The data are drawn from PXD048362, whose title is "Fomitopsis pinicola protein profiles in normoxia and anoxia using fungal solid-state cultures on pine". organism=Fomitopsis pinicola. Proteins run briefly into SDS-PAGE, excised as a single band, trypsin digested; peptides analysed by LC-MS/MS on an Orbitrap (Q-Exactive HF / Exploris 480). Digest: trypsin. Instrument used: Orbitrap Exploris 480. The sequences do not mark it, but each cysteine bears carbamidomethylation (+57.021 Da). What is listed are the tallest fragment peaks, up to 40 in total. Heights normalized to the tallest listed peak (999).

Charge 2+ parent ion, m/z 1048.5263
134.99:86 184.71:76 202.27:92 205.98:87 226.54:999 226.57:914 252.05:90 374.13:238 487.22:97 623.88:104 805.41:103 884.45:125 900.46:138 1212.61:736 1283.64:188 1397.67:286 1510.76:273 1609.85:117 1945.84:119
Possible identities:
  NSGDIVLNAPNTPMPVTAER: 90%
Formula: C88H146N26O31S; Monoisotopic mass: 2095.0368 Da; Explained intensity: 47%; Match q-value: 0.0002
Assignments: b4 at 374.13, b5 at 487.22, y15 2+ at 805.41, b9 at 884.45, y8 at 900.46, y11 at 1212.61, y12 at 1283.64, y13 at 1397.67, y14 at 1510.76, y15 at 1609.85